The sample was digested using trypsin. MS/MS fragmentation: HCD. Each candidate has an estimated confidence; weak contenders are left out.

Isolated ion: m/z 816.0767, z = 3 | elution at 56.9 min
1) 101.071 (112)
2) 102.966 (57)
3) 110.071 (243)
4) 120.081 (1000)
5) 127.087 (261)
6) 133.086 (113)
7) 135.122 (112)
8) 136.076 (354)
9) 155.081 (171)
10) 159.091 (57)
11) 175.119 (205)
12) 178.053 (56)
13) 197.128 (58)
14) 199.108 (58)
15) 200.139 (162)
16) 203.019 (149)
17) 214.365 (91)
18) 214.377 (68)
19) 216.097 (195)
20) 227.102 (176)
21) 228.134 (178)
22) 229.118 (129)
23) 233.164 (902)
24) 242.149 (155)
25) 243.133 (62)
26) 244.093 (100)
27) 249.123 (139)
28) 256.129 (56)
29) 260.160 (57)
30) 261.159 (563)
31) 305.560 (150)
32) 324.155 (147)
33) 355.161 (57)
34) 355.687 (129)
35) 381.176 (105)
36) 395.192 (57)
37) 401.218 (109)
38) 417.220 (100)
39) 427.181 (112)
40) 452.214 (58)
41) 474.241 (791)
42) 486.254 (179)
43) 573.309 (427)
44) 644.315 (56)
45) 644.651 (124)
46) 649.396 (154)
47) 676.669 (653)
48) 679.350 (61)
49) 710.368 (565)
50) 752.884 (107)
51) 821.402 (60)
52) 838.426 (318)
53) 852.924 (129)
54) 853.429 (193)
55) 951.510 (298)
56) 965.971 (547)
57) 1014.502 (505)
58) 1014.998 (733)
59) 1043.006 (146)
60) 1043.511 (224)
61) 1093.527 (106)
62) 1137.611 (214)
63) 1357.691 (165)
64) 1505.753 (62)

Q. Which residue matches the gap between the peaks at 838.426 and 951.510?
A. The spacing of 113.084 matches leucine or isoleucine (L/I), whose residue mass is 113.084.

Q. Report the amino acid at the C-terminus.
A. R (arginine).

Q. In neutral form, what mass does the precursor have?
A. 2445.208 Da = 3 × (m/z − 1.00728).

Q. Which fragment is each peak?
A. {"y1": 175.119, "y4": 417.220, "y5": 474.241, "y6": 573.309, "y7": 710.368, "y7 2+": 355.687, "y8": 838.426, "y9": 951.510, "y11": 1137.611, "y13": 1357.691, "y13 2+": 679.350, "y14 2+": 752.884, "y16 2+": 852.924, "y18 2+": 965.971, "y19 2+": 1014.502, "y20 2+": 1043.006, "y21 2+": 1093.527, "b2": 261.159, "y8-NH3": 821.402, "b4-H2O": 401.218, "a2": 233.164, "int(GP-CO)": 127.087, "int(GP)": 155.081, "int(PE-CO)": 199.108, "int(PE)": 227.102, "int(LQ)": 242.149, "int(FT)": 249.123, "int(TGP)": 256.129, "int(PPE)": 324.155, "int(GPPE)": 381.176, "int(PPEA)": 395.192, "int(PEAE)": 427.181, "immonium Q": 101.071, "immonium H": 110.071, "immonium F": 120.081, "immonium Y": 136.076, "y16 2+ M+1": 853.429, "y19 2+ M+1": 1014.998, "y20 2+ M+1": 1043.511}

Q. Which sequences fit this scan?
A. LFTGPPEAEFGYSVLQHVGGGQR
Confidence: near certain, 99%
Next best: none

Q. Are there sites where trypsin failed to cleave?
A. Zero.

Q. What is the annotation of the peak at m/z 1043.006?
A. At m/z 1043.006: y20 2+, corresponding to the last 20 residues (GPPEAEFGYSVLQHVGGGQR), charge 2+.

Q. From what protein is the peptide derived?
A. Integrin, alpha 10 (Itga10, E9Q6R1), residues 32 to 54; it is shared, with other genes numbering 1.

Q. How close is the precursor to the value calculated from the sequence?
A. The expected m/z is 816.0765, making the error +0.2 ppm.